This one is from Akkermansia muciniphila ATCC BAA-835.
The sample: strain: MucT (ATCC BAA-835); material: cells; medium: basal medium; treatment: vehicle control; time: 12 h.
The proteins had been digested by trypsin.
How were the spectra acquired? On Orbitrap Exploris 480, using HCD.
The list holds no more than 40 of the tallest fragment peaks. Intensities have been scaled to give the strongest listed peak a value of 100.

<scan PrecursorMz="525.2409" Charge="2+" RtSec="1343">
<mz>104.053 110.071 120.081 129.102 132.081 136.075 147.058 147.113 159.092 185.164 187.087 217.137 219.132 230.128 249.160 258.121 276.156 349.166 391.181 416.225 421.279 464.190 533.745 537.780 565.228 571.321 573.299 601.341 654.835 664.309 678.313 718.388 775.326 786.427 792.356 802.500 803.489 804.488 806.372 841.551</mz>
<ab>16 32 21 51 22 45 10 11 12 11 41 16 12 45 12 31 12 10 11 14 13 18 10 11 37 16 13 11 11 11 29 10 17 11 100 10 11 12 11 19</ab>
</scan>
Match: AWNLC(+71.04)DEK
Posterior probability: 90%
Modifications: propionamide on C5
Chemical formula: C45H68N12O15S
Precursor error: +2.3 ppm
Share of listed intensity explained: 44%
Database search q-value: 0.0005
Source protein: Uncharacterized protein (Amuc_1473, B2UL22)
Protein positions: 329-336
Protein's organism: Akkermansia muciniphila
Order not fixed by the main ion series: A1-W2
Explained peaks: 129.102 (y1-18); 147.113 (y1); 159.092 (imm(W)); 230.128 (a2); 258.121 (b2); 276.156 (y2); 391.181 (y3); 565.228 (y4); 678.313 (y5); 775.326 (y6-17); 792.356 (y6)